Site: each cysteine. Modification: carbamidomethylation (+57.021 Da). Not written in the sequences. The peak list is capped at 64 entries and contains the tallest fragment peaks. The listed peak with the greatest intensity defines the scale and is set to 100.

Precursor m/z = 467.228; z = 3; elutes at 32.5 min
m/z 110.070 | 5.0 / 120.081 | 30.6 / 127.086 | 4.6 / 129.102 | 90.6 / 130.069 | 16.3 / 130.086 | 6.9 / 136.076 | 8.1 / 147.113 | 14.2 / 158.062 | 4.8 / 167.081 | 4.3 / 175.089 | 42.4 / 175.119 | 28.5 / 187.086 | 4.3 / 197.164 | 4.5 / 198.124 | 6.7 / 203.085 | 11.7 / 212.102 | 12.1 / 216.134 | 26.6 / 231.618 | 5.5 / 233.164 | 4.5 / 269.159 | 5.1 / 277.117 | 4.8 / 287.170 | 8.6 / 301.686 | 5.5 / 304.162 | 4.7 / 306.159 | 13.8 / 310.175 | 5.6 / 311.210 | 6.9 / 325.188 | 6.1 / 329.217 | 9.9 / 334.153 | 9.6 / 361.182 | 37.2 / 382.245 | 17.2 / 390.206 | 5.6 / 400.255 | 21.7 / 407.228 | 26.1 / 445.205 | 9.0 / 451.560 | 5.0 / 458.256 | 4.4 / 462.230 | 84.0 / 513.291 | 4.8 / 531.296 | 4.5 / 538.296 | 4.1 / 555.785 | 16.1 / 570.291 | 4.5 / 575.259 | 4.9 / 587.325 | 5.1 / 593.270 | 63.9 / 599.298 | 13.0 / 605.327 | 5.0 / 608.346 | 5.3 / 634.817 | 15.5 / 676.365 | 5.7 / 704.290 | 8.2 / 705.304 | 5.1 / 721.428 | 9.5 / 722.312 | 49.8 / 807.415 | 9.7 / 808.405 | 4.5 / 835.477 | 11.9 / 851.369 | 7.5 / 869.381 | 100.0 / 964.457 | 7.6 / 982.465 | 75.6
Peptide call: MASKLFEMTGER
Confidence: very high
Intensity explained: 65%
Bonds covered: 11 of 11
Peak labels: immonium F at 120.081, a2 at 175.089, y1 at 175.119, SK-H2O internal at 198.124, b2 at 203.085, SK internal at 216.134, y4++ at 231.618, ASK-H2O internal at 269.159, FE internal at 277.117, ASK internal at 287.170, y2 at 304.162, SKL internal at 329.217, y3 at 361.182, ASKL internal at 400.255, y4-NH3 at 445.205, y4 at 462.230, b5 at 531.296, y9++ at 555.785, y5-H2O at 575.259, y5 at 593.270, y10++ at 599.298, y11++ at 634.817, y6 at 722.312, y7-H2O at 851.369, y7 at 869.381, y8-H2O at 964.457, y8 at 982.465

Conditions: Fragmentation | HCD. Material: synthetic peptides.